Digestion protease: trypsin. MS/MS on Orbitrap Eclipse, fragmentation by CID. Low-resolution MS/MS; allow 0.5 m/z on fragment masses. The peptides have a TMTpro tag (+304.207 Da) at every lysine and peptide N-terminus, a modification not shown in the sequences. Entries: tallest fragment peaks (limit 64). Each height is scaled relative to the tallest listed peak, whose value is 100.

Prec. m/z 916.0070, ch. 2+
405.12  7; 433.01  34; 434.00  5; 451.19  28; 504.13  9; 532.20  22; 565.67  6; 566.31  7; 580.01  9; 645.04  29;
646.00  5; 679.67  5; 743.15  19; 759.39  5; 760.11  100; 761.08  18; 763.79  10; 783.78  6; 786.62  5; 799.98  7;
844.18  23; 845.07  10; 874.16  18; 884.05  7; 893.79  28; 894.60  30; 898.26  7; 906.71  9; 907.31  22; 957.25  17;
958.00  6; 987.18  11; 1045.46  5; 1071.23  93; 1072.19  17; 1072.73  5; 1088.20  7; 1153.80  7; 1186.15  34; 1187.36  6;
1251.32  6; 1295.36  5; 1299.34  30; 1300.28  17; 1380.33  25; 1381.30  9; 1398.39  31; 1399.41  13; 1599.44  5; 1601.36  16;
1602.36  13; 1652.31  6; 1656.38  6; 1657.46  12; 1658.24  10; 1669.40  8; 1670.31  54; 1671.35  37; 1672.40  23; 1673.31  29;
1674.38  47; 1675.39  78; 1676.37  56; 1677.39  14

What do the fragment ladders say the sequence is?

At charge 2+, a precursor m/z of 916.0070 gives a neutral mass of 1829.999 Da.

y ladder, read from the C-terminal end, beginning with water plus a proton (19.018):
y1 451.19: +432.17 = K(+304.21)
y2 580.01: +128.82 = E
y4 844.18: +264.17 = possibly T + Y (order not shown)
y5 957.25: +113.07 = L/I
y6 1071.23: +113.98 = N
y7 1186.15: +114.92 = D
y8 1299.34: +113.19 = L/I
y9 1398.39: +99.05 = V
Mass difference, last y ion to MH+: 432.62 = Q with the terminal +304.21

From the N-terminus, the b series, with one proton (1.007) as its origin:
b1 433.01: +432.00 = Q with the terminal +304.21
b2 532.20: +99.19 = V
b3 645.04: +112.84 = L/I
b4 760.11: +115.07 = D
b5 874.16: +114.05 = N
b6 987.18: +113.02 = L/I
b7 1088.20: +101.02 = T
b8 1251.32: +163.12 = tentatively Y
b9 1380.33: +129.01 = E
The whole peptide (MH+ - H2O) lies 432.67 above the last b ion, matching K(+304.21)

These steps get as far as QVLDNLT(163.12 Da)EK, leaving the gaps open. Any L could be I.

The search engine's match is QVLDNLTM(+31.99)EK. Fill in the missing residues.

163.12 Da is M(+31.99), whose residues add up to 163.030.
The whole peptide comes to 1830.005 Da, against 1829.999 measured.

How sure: strong, 90%
Interpreted peaks:
405.12,a(1)
433.01,b(1)
451.19,y(1)
504.13,a(2)
532.20,b(2)
580.01,y(2)
645.04,b(3)
646.00,b(3) 13C
743.15,y(3) or b(4)-NH3
760.11,b(4)
761.08,b(4) 13C
844.18,y(4)
845.07,y(4) 13C
874.16,b(5)
906.71,precursor-H2O^2+
957.25,y(5)
987.18,b(6)
1071.23,y(6)
1072.19,y(6) 13C
1088.20,b(7)
1186.15,y(7)
1251.32,b(8)
1299.34,y(8)
1300.28,y(8) 13C
1380.33,b(9)
1381.30,b(9) 13C
1398.39,y(9)
1399.41,y(9) 13C